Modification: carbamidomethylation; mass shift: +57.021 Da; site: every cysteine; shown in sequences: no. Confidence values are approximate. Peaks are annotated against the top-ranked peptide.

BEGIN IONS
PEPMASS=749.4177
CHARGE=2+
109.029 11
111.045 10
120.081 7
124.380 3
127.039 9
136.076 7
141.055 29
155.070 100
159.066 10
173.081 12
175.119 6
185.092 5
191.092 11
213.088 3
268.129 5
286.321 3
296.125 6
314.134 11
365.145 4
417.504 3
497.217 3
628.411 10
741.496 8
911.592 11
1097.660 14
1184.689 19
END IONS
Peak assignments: y1 175.119; a2 185.092; b2 213.088; b3-H2O 296.125; b3 314.134; y5 628.411; y6 741.496; y8 911.592; y10 1097.660; y11 1184.689
Proposed sequence: DPTSGEGLLLQLVR 99%
Formula: C65H112N18O22
Calculated monoisotopic mass: 1496.8199 Da
Share of listed intensity explained: 29%
Cleavages seen: 7 of 13
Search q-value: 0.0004
Residues the ladder does not order: D1-P2, G5-E6, G7-L8, L10-V13

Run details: Proteolysis: trypsin. Acquired on Orbitrap Fusion. Processing: isotope clusters collapsed and converted to charge 1; other peaks left as measured.